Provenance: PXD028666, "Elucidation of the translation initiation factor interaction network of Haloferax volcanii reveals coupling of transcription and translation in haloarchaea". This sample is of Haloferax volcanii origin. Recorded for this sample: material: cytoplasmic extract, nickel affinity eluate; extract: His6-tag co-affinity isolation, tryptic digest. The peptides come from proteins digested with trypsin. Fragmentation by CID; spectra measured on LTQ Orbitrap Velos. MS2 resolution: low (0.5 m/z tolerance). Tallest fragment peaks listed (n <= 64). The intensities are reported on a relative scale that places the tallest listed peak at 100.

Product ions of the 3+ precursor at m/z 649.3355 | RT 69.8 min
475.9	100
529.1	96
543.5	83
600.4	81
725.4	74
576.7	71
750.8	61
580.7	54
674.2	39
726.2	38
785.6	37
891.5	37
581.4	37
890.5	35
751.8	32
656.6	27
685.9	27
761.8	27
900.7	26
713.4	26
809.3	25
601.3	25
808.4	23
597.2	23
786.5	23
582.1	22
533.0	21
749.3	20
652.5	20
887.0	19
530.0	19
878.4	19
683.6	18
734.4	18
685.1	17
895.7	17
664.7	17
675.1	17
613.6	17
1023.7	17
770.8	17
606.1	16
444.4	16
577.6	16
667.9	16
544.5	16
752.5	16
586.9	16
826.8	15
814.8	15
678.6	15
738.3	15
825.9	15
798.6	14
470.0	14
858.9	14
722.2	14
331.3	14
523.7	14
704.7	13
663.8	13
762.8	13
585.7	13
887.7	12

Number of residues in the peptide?
The peptide has 16 residues.

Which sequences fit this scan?
#1 MFQDRPDRDEIVLVGR - 99%

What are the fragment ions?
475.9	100 y12+++
529.1	96 y9++
543.5	83 y5
600.4	81 ?
725.4	74 ?
576.7	71 ?
750.8	61 ?
580.7	54 ?
674.2	39 ?
726.2	38 ?
785.6	37 y7
891.5	37 ?
581.4	37 b9++
890.5	35 b7
751.8	32 ?
656.6	27 y6
685.9	27 ?
761.8	27 ?
900.7	26 y8
713.4	26 ?
809.3	25 ?
601.3	25 ?
808.4	23 ?
597.2	23 ?
786.5	23 y7 13C
582.1	22 ?
533.0	21 ?
749.3	20 ?
652.5	20 ?
887.0	19 ?
530.0	19 ?
878.4	19 ?
683.6	18 ?
734.4	18 ?
685.1	17 ?
895.7	17 ?
664.7	17 ?
675.1	17 ?
613.6	17 ?
1023.7	17 ?
770.8	17 y13++
606.1	16 ?
444.4	16 y4
577.6	16 ?
667.9	16 ?
544.5	16 y5 13C
752.5	16 ?
586.9	16 ?
826.8	15 ?
814.8	15 ?
678.6	15 ?
738.3	15 ?
825.9	15 ?
798.6	14 ?
470.0	14 ?
858.9	14 ?
722.2	14 ?
331.3	14 y3
523.7	14 ?
704.7	13 ?
663.8	13 ?
762.8	13 ?
585.7	13 ?
887.7	12 ?

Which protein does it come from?
Probable GTP-binding protein EngB (engB, A0A6C0V106), residues 1 to 16.

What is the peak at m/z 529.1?
That peak, m/z 529.1, is y9++: the last 9 residues (RDEIVLVGR), charge 2+.

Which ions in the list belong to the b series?
b7 and b9.

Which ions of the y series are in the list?
y3, y4, y5, y6, y7, y8, y9, y12 and y13.